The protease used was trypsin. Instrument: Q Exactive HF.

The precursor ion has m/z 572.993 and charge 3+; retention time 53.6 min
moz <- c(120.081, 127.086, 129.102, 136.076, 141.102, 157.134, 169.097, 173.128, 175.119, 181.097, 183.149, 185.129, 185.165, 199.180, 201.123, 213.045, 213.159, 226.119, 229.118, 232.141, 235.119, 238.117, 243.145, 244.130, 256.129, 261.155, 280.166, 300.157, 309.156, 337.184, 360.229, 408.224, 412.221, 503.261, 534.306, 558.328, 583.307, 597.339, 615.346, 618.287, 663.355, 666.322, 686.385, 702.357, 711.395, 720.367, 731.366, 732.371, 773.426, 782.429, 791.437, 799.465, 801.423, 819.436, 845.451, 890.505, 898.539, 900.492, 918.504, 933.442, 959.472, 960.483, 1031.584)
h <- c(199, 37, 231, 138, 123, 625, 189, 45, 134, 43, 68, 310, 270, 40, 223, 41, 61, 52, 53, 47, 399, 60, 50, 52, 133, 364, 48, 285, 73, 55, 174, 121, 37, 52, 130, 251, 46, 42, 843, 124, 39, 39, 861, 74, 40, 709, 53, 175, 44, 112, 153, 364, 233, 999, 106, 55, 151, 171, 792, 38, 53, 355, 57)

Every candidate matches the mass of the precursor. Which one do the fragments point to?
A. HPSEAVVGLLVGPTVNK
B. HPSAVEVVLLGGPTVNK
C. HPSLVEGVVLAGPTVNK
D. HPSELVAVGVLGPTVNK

C, HPSLVEGVVLAGPTVNK.

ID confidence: 99%
Marked peaks: y1-H2O+ = 129.102 | int(SL-CO) = 173.128 | int(LV-CO) = 185.165 | int(SL) = 201.123 | int(LV) = 213.159 | int(AGP) = 226.119 | int(VE) = 229.118 | b2+ = 235.119 | int(GPT-H2O) = 238.117 | y2-H2O+ = 243.145 | y2-NH3+ = 244.130 | int(GPT) = 256.129 | y2+ = 261.155 | y3+ = 360.229 | int(PTVN) = 412.221 | b5+ = 534.306 | y5+ = 558.328 | int(PSLVEG) = 583.307 | y6-H2O+ = 597.339 | y6+ = 615.346 | b6+ = 663.355 | y7+ = 686.385 | b7-H2O+ = 702.357 | b7+ = 720.367 | y8-NH3+ = 782.429 | a8+ = 791.437 | y8+ = 799.465 | b8-H2O+ = 801.423 | b8+ = 819.436 | a9+ = 890.505 | y9+ = 898.539 | b9-H2O+ = 900.492 | b9+ = 918.504 | b10+ = 1031.584
Further peaks fit a co-eluting peptide: AIDLIDEAGAR, charge 2, m/z 572.30; its peaks: y1+ = 175.119 | b2+ = 185.129 | b3+ = 300.157 | y5+ = 503.261 | y6+ = 618.287 | y7+ = 731.366